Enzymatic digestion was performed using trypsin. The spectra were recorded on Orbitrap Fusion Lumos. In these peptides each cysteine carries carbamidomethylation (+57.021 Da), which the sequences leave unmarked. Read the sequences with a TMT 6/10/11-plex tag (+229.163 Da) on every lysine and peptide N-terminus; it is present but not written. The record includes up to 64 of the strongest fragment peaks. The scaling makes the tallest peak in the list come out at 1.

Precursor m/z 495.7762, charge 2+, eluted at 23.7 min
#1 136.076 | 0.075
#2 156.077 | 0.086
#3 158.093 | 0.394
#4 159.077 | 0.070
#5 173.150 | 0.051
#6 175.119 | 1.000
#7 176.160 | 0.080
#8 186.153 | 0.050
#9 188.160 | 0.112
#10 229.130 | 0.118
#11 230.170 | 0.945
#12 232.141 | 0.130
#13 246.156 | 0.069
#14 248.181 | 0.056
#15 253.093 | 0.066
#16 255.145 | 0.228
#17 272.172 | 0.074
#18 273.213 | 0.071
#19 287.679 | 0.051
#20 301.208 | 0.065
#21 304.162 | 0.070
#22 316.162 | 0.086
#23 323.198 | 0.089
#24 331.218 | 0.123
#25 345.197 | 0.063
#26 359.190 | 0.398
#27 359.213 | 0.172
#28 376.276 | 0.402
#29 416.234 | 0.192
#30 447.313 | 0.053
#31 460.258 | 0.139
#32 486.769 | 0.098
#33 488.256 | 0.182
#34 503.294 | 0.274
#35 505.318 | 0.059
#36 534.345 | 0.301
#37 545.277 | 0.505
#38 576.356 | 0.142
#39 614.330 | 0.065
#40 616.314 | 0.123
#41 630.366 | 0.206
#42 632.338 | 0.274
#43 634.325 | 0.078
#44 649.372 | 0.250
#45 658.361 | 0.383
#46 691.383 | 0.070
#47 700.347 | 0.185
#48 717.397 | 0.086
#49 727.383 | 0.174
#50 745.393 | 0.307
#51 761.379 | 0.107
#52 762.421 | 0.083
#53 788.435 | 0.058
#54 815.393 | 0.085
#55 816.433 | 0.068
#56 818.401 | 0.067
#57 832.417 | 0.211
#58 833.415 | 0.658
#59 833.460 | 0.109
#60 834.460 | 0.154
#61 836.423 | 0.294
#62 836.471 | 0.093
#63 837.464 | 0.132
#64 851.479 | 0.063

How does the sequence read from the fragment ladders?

From precursor m/z 495.7762 and charge 2+, the neutral mass comes to 989.538 Da.

The y ions, taken from the C-terminus, build up from water plus a proton (19.018):
y1 175.119: +156.101 = R
y2 246.156: +71.037 = A
y(n) 503.294: +257.138 = a gap (could be R + T, in either order)
y(n) 632.338: +129.044 = E
Remainder from the last y ion to MH+: 358.21 = E with the terminal +229.16

b fragments, read from the N-terminus, starting with one proton (1.007):
b1 359.213: +358.206 = E with the terminal +229.16
b2 488.256: +129.043 = E
b3 545.277: +57.021 = G
b4 658.361: +113.084 = L/I
b5 745.393: +87.032 = S
b6 816.433: +71.040 = A
From: last b ion; to: whole peptide (MH+ - H2O); difference: 156.10 = R

EEGLSAR is the matched peptide, and its calculated mass is 989.534 Da. The masses do not tell L from I, so that choice is not read from the ladders.

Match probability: 99%
Fragment annotation:
158.09,y1-NH3
175.12,y1
229.13,y2-NH3
230.17,cleaved tag
246.16,y2
316.16,y3-NH3
331.22,a1
359.21,b1
460.26,a2
486.77,prec-H2O++
488.26,b2
503.29,y5
545.28,b3
614.33,y6-H2O
630.37,a4
632.34,y6
658.36,b4
717.40,a5
727.38,b5-H2O
745.39,b5
788.44,a6
816.43,b6